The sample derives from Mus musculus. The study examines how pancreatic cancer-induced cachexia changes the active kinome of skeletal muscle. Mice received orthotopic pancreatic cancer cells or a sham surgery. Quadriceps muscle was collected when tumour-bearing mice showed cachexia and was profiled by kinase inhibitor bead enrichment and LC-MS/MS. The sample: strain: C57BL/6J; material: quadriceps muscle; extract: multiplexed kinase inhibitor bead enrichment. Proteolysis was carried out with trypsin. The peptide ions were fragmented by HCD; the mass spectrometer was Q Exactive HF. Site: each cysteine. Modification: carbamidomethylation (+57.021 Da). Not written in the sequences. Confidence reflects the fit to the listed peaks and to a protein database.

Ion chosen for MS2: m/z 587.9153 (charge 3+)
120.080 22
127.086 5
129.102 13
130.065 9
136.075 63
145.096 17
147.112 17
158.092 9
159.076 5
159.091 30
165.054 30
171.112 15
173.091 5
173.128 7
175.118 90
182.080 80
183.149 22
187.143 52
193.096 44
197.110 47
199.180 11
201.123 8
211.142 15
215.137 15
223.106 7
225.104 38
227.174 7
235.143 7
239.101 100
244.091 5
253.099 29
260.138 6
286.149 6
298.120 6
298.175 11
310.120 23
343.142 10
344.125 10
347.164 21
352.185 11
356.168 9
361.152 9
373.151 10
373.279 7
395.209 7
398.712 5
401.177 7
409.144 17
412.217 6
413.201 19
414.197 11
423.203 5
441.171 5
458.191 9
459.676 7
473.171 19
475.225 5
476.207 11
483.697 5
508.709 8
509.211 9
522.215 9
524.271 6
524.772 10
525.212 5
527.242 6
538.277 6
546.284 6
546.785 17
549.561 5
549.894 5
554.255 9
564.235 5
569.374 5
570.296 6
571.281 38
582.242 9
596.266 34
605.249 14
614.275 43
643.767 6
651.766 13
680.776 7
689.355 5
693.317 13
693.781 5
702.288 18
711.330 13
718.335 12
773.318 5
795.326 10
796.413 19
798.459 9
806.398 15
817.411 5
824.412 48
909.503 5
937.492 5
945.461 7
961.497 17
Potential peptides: {"ATWTFGDQVLEEGDR with a calcium ion in place of two protons (+37.947 Da); the site is not settled": "fairly high, 90%"}
Species: Mus musculus | Observed mass: 1760.724 Da
Fragment ions: 175.118 is y1; 347.164 is y3; 476.207 is y4; 605.249 is y5; 718.335 is y6; 817.411 is y7; 945.461 is y8; 651.766 is y11^2; 702.288 is y12^2; 795.326 is y13^2; 564.235 is y14^3; 173.091 is b2; 158.092 is y1-NH3; 693.781 is y12-NH3^2; 145.096 is a2; 582.242 is precursor-NH3^3; 120.080 is imm F; 159.091 is imm W